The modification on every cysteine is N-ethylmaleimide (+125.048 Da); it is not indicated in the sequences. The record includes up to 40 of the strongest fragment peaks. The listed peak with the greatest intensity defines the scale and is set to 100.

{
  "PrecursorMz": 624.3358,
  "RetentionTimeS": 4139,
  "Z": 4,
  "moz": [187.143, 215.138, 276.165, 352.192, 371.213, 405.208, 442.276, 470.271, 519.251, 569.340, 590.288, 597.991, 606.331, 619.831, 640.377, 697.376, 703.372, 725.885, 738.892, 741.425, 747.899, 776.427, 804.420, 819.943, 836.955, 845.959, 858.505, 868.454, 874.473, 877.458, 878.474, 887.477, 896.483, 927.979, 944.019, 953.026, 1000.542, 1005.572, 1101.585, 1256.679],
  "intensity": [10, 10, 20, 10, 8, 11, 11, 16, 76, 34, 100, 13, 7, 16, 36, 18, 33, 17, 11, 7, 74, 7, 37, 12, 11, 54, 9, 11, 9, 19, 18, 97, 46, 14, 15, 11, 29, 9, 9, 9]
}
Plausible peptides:
- DRVVVATS(fo)SSLLHTPVTLANETR: more likely than not, 75%
- DRVVVATSS(fo)SLLHTPVTLANETR: less likely, 10%
- none of these: less likely, 15%
Localization is not certain.
Fragment assignments for the first candidate: 187.143 -> TL-CO internal, 215.138 -> TL internal, 276.165 -> y2, 352.192 -> y6²⁺, 371.213 -> b7²⁺, 405.208 -> y3, 442.276 -> a4, 470.271 -> b4, 519.251 -> y4, 569.340 -> b5, 590.288 -> y5, 597.991 -> b17³⁺, 619.831 -> y11²⁺, 640.377 -> b6, 697.376 -> b13²⁺, 703.372 -> y6, 738.892 -> b14-H2O²⁺, 741.425 -> b7, 747.899 -> b14²⁺, 776.427 -> y14²⁺, 804.420 -> y7, 819.943 -> y15²⁺, 836.955 -> b16-H2O²⁺, 845.959 -> b16²⁺, 868.454 -> y16-H2O²⁺, 877.458 -> y16²⁺, 887.477 -> b17-H2O²⁺, 896.483 -> b17²⁺, 927.979 -> y17²⁺, 944.019 -> b18-H2O²⁺, 953.026 -> b18²⁺, 1000.542 -> y9, 1101.585 -> y10, 1256.679 -> b12

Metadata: The study covers Yarrowia lipolytica and Rhodotorula toruloides. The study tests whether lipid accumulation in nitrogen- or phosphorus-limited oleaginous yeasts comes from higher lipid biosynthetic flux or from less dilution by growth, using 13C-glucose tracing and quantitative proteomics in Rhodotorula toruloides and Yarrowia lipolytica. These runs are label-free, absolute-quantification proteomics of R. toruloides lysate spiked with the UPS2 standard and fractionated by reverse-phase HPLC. The sample: strain: IFO0880; material: cells; method: label-free data-dependent acquisition, Orbitrap Fusion Lumos. Digestion of the proteins employed trypsin. Fragmentation type: HCD.